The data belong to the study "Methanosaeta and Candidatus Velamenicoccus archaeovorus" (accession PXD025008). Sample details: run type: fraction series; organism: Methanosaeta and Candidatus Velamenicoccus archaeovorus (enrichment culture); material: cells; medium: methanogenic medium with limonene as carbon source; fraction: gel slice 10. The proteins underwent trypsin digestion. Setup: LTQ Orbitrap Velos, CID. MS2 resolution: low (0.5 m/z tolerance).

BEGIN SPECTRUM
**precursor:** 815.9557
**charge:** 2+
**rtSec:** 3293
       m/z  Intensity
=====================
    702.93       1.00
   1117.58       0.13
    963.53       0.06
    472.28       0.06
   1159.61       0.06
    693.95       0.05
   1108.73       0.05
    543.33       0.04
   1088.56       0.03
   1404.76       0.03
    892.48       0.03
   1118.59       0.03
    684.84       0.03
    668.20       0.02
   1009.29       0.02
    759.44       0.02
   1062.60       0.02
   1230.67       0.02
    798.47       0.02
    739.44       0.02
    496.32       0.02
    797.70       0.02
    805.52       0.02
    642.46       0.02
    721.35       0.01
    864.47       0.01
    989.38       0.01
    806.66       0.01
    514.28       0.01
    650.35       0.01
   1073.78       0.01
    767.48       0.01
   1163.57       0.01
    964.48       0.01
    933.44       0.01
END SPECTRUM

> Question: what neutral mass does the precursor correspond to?
Applying (m/z − 1.00728) × 2 yields 1629.897 Da.

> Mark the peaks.
472.28 y4
543.33 y5
892.48 y8
963.53 y9
1404.76 y14
702.93 y14^2
739.44 b8
1088.56 b11
1159.61 b12
693.95 y14-H2O^2
964.48 y9+i

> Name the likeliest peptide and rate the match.
ILPGSTVASYVAPLDK
Match confidence: high

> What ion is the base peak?
m/z 702.93 represents y14^2, namely the last 14 residues (PGSTVASYVAPLDK), charge 2+.

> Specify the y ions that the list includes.
y4, y5, y8, y9 and y14.